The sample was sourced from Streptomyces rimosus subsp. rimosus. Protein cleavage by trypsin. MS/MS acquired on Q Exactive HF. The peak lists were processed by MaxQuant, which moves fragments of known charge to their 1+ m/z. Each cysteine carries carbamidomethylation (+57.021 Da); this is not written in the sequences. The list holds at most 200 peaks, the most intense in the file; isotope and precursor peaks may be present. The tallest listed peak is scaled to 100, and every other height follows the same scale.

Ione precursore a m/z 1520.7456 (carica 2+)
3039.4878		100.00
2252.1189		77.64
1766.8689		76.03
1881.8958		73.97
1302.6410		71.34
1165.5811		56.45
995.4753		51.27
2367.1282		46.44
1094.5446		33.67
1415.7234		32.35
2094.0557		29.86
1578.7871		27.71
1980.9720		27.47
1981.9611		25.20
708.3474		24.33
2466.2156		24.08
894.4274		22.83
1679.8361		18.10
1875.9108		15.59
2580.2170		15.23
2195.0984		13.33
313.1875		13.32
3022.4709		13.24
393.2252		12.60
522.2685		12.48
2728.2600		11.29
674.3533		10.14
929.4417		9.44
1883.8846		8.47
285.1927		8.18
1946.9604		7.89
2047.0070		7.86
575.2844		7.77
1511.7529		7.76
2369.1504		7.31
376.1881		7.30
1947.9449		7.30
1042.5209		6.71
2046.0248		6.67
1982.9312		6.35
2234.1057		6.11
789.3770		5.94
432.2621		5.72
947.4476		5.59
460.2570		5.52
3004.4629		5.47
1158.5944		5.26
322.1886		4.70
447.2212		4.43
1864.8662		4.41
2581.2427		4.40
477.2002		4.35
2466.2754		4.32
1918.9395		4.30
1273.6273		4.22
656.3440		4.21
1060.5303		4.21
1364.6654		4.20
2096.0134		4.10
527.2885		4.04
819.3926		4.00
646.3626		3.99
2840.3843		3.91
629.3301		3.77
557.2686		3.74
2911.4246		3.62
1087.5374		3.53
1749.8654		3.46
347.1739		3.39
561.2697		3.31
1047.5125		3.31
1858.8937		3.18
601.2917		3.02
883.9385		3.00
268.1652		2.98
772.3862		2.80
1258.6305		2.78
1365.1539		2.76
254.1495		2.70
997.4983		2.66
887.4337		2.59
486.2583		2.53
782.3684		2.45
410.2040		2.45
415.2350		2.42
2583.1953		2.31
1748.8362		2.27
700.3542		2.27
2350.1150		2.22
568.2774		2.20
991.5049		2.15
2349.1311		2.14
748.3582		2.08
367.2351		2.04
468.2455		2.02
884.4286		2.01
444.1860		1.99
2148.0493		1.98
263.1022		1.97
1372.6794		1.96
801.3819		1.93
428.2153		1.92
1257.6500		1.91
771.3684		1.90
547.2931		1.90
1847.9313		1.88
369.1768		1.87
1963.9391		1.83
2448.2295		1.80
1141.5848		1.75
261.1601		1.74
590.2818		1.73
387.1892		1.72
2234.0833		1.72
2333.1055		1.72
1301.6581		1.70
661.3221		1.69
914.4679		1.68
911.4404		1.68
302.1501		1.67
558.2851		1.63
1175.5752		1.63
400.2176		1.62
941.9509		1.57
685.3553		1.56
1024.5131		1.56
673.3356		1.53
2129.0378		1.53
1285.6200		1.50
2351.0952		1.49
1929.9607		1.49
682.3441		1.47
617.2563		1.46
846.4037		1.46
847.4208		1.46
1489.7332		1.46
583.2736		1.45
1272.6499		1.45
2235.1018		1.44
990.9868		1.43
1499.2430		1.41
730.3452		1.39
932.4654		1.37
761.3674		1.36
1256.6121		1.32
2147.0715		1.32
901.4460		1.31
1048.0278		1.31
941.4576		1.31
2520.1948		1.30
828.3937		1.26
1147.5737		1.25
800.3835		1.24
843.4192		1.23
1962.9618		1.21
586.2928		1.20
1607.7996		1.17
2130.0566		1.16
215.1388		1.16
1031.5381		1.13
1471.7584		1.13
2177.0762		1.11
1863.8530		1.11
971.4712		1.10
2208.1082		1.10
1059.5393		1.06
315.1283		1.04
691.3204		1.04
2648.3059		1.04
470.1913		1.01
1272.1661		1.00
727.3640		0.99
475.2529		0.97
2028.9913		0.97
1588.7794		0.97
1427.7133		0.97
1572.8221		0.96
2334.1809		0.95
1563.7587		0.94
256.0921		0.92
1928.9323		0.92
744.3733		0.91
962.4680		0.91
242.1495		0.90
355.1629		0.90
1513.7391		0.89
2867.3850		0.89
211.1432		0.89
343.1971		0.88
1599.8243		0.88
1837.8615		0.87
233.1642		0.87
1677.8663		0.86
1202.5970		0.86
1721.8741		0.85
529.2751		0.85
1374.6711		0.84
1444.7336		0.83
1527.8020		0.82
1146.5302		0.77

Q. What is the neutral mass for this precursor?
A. First m/z − 1.00728, then × 2: 3039.477 Da.

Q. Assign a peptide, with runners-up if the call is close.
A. GAALFDVDGTLVDSTYLHAVTWWEAFR (0.99)

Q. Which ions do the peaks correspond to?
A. {"215.14": "TL internal", "233.16": "LF-CO internal", "261.16": "LF internal", "263.10": "FD internal", "285.19": "a4", "313.19": "b4", "322.19": "y2", "376.19": "LFD internal", "387.19": "DGTL internal", "393.23": "y3", "432.26": "a5", "447.22": "ALFD internal", "460.26": "b5", "475.25": "LFDV internal", "477.20": "FDVD internal", "522.27": "y4", "557.27": "b6-H2O", "575.28": "b6", "656.34": "b7-H2O", "674.35": "b7", "691.32": "y5-NH3", "708.35": "y5", "771.37": "b8-H2O", "789.38": "b8", "828.39": "b9-H2O", "846.40": "b9", "883.94": "y14^2", "894.43": "y6", "929.44": "b10-H2O", "941.46": "y15^2", "941.95": "y15^2 13C", "947.45": "b10", "990.99": "y16^2", "995.48": "y7", "1042.52": "b11-H2O", "1060.53": "b11", "1094.54": "y8", "1141.58": "b12-H2O", "1147.57": "y9-H2O", "1165.58": "y9", "1256.61": "b13-H2O", "1285.62": "y10-NH3", "1302.64": "y10", "1364.67": "y23^2", "1415.72": "y11", "1511.75": "p-H2O^2", "1578.79": "y12", "1679.84": "y13", "1766.87": "y14", "1847.93": "a18", "1864.87": "y15-NH3", "1875.91": "b18", "1881.90": "y15", "1928.93": "b19-H2O", "1946.96": "b19", "1962.96": "y16-H2O", "1963.94": "y16-NH3", "1980.97": "y16", "1981.96": "y16 13C", "2046.02": "b20", "2094.06": "y17", "2147.07": "b21", "2177.08": "y18-H2O", "2195.10": "y18", "2234.11": "y19-H2O", "2235.10": "y19-H2O 13C", "2252.12": "y19", "2349.13": "y20-H2O", "2350.12": "y20-H2O 13C", "2367.13": "y20", "2466.22": "y21"}

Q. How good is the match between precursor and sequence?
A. The m/z calculates to 1520.7456, so the error is 0.0 ppm.

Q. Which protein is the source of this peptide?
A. Phosphoglycolate phosphatase (gph1, A0ABY3YVZ8), residues 5 to 31.